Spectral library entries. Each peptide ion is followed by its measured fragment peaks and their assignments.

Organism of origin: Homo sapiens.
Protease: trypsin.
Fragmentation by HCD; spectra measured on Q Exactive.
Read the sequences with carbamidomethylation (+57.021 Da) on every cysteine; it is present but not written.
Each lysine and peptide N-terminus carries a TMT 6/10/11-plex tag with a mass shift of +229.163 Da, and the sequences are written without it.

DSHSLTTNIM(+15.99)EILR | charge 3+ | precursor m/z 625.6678
110.072 44 Imm-H
111.056 5
120.081 9
136.076 14
158.093 5 y1-NH3+
173.129 12
175.120 28 y1+
185.092 7
216.099 6 int(TN)
225.099 6 int(SH)
230.171 21 whole tag
248.182 8
262.145 7
271.151 100
271.177 7 y2-NH3+
285.148 76 b3++
288.204 8 y2+
305.662 18
314.667 30
319.659 74 b4-H2O++
326.173 5
328.664 93 b4++
345.198 26 b1+
362.204 19
371.209 12
376.202 14 b5-H2O++
376.276 15
385.207 12 b5++
401.288 14 y3+
404.235 12 a2+
414.219 5 b2-H2O+
417.721 9
426.726 31 b6-H2O++
431.246 7
432.230 38 b2+
435.729 7 b6++
468.244 15
477.249 7 b7-H2O++
530.332 18 y4+
534.271 8 b8-H2O++
541.295 20 a3+
569.289 38 b3+
586.341 6
593.354 6
613.368 41 y5-CH4SO+
623.352 8
628.328 9 a4+
638.312 17 b4-H2O+
656.322 33 b4+
677.366 16 y5+
726.452 23 y6-CH4SO+
736.437 7
741.413 5 a5+
756.420 12
769.405 10 b5+
790.452 6 y6+
823.465 6
840.495 31 y7-CH4SO+
904.487 8 y7+
941.545 36 y8-CH4SO+
1005.537 6 y8+
1006.556 6
1042.592 38 y9-CH4SO+
1155.672 9 y10-CH4SO+
Match confidence: confident, 99%

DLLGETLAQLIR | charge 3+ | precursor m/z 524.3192
104.732 25
159.117 27
175.119 22 y1+
179.913 20
248.181 26
335.137 21
404.781 22
458.281 41 b2+
529.347 33 y4+
571.362 38 b3+
590.397 24
600.382 100 y5+
601.375 23
628.387 26 b4+
697.745 26
727.004 26
757.425 45 b5+
879.167 23
895.714 22
Match confidence: confident, 99%

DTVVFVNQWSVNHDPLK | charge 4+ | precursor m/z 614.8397
101.071 8 Imm-Q
102.055 5
103.054 5
104.053 6
110.072 51 Imm-H
120.081 100 Imm-F
132.076 4
136.076 19
156.077 4
159.092 15 Imm-W
166.086 7
175.119 9
219.149 6
230.170 41 whole tag
243.110 7 int(NQ)
248.181 29
252.111 5 int(NH)
253.094 6 int(HD)
301.243 4
329.238 9
345.196 5 b1+
367.137 5 int(NHD)
376.276 55 y1+
418.250 4 a2+
428.211 9
446.245 16 b2+
463.311 4
472.298 4
473.338 6
489.361 16 y2+
505.322 5
517.318 10 a3+
527.304 5 b3-H2O+
545.313 37 b3+
553.235 4
560.403 4
563.301 6
569.830 4 y8++
585.388 4
586.415 58 y3+
604.306 5
622.324 8
644.382 48 b4+
662.321 4
662.870 4 y9++
665.006 5
672.416 5
685.449 14
701.443 11 y4+
718.383 4 y10-NH3++
726.362 7
745.409 4
763.433 4
772.482 6
784.405 4
785.501 5
791.451 29 b5+
798.533 7
859.446 5
890.529 4 b6+
902.530 5
926.594 4
1073.629 5
1075.644 4
Match confidence: confident, 99%

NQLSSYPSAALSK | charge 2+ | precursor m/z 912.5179
100.286 4
101.393 6
101.449 5
136.076 5 Imm-Y
138.055 4
173.150 8
175.156 4
186.153 5
188.160 4
230.170 88 whole tag
248.181 7
256.130 4 int(PSA)
316.219 9 a1+
327.166 7 int(PSAA)
344.213 37 b1+
361.239 8
376.276 35 y1+
444.277 22 a2+
463.308 44 y2+
471.277 4
472.272 65 b2+
557.361 17 a3+
576.392 24 y3+
585.356 39 b3+
644.395 5 a4+
647.431 21 y4+
654.379 6 b4-H2O+
672.390 34 b4+
718.465 12 y5+
731.426 12 a5+
741.409 21 b5-H2O+
742.403 9
746.425 5
747.430 6
758.419 3
759.420 49 b5+
805.501 8 y6+
876.488 5
877.469 5
884.544 6 y7-H2O+
894.489 32 a6+
901.547 4
902.551 100 y7+
904.003 21 parent-NH3++
904.478 25 b6-H2O+
905.466 10
922.484 46 b6+
1065.617 17 y8+
1106.568 7 b8+
1149.598 3
1152.645 14 y9+
1177.602 8 b9+
1178.622 5
1239.683 25 y10+
1248.646 11 b10+
1352.764 10 y11+
1361.727 6 b11+
1480.807 5
1594.846 4
1649.861 4
1651.856 7
1666.905 7
1667.904 17
1668.908 25
Match confidence: confident, 99%